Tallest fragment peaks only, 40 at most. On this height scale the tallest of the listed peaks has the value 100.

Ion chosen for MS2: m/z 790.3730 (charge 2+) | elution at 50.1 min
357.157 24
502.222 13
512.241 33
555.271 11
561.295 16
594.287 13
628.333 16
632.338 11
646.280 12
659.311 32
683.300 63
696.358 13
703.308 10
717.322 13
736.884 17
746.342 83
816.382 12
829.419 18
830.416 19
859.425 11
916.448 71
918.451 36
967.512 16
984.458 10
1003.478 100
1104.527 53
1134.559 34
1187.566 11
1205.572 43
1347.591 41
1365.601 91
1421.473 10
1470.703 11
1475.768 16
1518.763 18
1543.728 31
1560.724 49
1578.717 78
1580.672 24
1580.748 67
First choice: LTC(+57.02)TTSGLSFSSYR
Confidence: 99%
Calculated mass: 1578.7348 Da | Mass error: -2.1 ppm | Share of listed intensity explained: 56% | Bond coverage: 9 of 13 | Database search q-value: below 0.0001 | Protein: Ig-like domain-containing protein (A0A8C9Z713) | Location: 29-42 | Observed mass: 1578.731 Da | Residues whose order the peaks leave open: L1-T2, S11-R14
Fragment matches: 512.241 = y4; 659.311 = y5; 746.342 = y6; 859.425 = y7; 916.448 = y8; 1003.478 = y9; 1104.527 = y10; 1205.572 = y11; 1365.601 = y12; 683.300 = y12^2+; 1187.566 = y11-H2O; 594.287 = y11-H2O^2+; 1347.591 = y12-H2O; 357.157 = b3-H2O; 646.280 = b6-H2O; 703.308 = b7-H2O; 816.382 = b8-H2O

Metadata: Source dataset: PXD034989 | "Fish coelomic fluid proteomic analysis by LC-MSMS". Proteolytic enzyme: trypsin. Which instrument? timsTOF Pro.